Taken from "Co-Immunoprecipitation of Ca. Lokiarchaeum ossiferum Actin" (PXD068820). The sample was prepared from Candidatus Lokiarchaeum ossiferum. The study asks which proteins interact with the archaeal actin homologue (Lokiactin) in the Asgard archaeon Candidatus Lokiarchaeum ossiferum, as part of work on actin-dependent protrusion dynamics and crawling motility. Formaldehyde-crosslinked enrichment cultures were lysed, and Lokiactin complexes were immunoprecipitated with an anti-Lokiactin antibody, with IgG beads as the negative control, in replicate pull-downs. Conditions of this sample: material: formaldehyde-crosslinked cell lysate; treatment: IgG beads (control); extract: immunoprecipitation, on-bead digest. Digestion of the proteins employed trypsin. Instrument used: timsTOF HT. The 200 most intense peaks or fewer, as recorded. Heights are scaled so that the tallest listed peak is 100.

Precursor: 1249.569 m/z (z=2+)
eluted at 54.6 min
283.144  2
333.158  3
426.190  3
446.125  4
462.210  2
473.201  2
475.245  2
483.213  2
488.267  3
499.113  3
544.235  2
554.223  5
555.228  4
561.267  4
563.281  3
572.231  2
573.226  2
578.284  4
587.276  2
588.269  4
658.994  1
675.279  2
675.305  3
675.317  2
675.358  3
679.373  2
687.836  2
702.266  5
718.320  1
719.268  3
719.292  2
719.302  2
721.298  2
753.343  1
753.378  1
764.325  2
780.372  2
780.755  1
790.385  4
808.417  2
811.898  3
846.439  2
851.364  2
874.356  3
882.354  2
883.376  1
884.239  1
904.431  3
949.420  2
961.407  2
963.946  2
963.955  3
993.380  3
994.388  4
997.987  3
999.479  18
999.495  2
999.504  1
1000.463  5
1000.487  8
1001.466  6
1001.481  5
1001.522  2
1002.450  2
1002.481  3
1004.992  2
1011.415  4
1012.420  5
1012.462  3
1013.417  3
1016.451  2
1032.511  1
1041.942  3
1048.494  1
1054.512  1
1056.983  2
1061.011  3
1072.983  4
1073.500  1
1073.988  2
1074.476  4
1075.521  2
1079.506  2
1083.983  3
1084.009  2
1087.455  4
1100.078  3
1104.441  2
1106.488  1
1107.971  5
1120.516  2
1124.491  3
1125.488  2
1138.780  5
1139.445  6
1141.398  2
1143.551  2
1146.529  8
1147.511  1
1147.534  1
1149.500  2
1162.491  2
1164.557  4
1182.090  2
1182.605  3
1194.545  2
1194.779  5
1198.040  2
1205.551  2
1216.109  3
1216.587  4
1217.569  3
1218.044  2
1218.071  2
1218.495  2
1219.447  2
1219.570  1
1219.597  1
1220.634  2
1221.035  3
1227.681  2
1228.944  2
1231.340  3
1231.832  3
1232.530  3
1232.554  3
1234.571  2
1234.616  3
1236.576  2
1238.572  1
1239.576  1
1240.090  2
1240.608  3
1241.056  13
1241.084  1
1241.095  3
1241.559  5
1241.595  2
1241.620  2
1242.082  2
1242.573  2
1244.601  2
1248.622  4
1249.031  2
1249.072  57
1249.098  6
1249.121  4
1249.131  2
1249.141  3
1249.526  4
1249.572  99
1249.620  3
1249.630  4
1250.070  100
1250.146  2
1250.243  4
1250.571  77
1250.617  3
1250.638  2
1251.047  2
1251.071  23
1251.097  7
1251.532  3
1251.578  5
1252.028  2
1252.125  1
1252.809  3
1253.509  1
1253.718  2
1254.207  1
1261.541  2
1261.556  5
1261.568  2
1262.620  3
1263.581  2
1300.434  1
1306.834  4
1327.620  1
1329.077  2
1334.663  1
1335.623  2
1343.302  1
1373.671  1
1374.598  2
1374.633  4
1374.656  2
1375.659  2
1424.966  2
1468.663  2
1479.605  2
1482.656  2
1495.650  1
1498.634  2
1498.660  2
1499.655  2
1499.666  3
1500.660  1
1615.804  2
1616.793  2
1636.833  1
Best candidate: EQ(deam)QNAFYEILN(deam)M(ox)PNLNEEQR
Conf.: 0.50
Competing matches: EQQN(deam)AFYEILN(deam)M(ox)PNLNEEQR (confidence 0.35); EQQ(deam)NAFYEILN(deam)M(ox)PNLNEEQR (confidence 0.10)
The fragments leave the site open.
Protein match: Immunoglobulin G-binding protein A (spa, P38507)
Neutral mass: 2497.123 Da
Annotation, taking the likeliest candidate: internal NAF at 333.16 | y4-17 at 544.24 | b5-18 at 554.22 | b5-18 13C at 555.23 | y4 at 561.27 | b5 at 572.23 | y5 at 675.31 | b6-17 at 702.27 | b6 at 719.29 | b7 at 882.35 | y15(2+) at 963.96 | b8-18 at 993.38 | b8-17 at 994.39 | y8 at 999.48 | b8 at 1011.42 | b8 13C at 1012.42 | b8 13C2 at 1013.42 | b9-18 at 1106.49 | y18(2+) at 1120.52 | b9 at 1124.49 | b9 13C at 1125.49 | y9 at 1146.53 | y9 13C at 1147.53 | precursor-64(2+) at 1217.57 | precursor-64(2+) 13C at 1218.07 | b10-18 at 1219.57 | precursor-17(2+) at 1241.06 | precursor-17(2+) 13C at 1241.56 | y10 at 1261.54 | y11 at 1374.63 | b12 at 1499.67 | b12 13C at 1500.66